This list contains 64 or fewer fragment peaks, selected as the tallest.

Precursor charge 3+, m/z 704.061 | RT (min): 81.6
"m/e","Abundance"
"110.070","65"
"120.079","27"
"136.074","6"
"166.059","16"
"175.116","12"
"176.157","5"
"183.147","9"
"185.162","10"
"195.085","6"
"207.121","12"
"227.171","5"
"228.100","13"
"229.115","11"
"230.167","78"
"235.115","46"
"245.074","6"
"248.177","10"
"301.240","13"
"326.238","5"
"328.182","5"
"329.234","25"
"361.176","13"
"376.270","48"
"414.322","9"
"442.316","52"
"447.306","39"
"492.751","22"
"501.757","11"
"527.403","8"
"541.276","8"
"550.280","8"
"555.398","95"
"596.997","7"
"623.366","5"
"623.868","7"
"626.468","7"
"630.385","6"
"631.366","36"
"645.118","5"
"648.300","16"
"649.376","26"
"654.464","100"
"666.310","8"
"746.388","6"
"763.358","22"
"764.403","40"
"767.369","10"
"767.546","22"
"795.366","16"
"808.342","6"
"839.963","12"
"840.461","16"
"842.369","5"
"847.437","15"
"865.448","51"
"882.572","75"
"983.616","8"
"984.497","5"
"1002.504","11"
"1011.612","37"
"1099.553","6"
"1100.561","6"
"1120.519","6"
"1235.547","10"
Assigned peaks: 376.270 y1 | 447.306 y2 | 649.376 y3 | 764.403 y4 | 865.448 y5 | 1002.504 y6 | 501.757 y6^2+ | 1099.553 y7 | 550.280 y7^2+ | 329.234 b1 | 442.316 b2 | 555.398 b3 | 654.464 b4 | 767.546 b5 | 882.572 b6 | 1011.612 b7 | 623.366 b9^2+ | 631.366 y3-H2O | 746.388 y4-H2O | 847.437 y5-H2O | 984.497 y6-H2O | 492.751 y6-H2O^2+ | 541.276 y7-H2O^2+ | 301.240 a1 | 414.322 a2 | 527.403 a3 | 626.468 a4 | 983.616 a7 | 207.121 int(PH-CO) | 227.171 int(LL) | 229.115 int(ID) | 235.115 int(PH) | 245.074 int(DE) | 326.238 int(LLV) | 328.182 int(VID) | 110.070 Imm-H | 230.167 intact tag | 623.868 b9^2+ isotope | 1100.561 y7 isotope
Leading candidate: (tmt)-VLLVIDEPHTDW(ox)AK(tmt), probability 90%
Theoretical neutral mass: 2109.1876 Da; Backbone bonds with an ion: 13 of 13; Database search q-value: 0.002; Protein's organism: Mus musculus; Precursor neutral mass: 2109.161 Da; Order not shown by the fragments: none

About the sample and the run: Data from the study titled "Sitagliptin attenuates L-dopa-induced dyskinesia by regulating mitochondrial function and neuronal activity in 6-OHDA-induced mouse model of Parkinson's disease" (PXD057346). Organism of origin: Mus musculus. Sample details: run type: fraction series; material: striatum; mixed conditions: vehicle + L-dopa and sitagliptin + L-dopa; fraction: fraction 07. The proteins were cleaved with trypsin. Which instrument and fragmentation? Orbitrap Exploris 240 and HCD.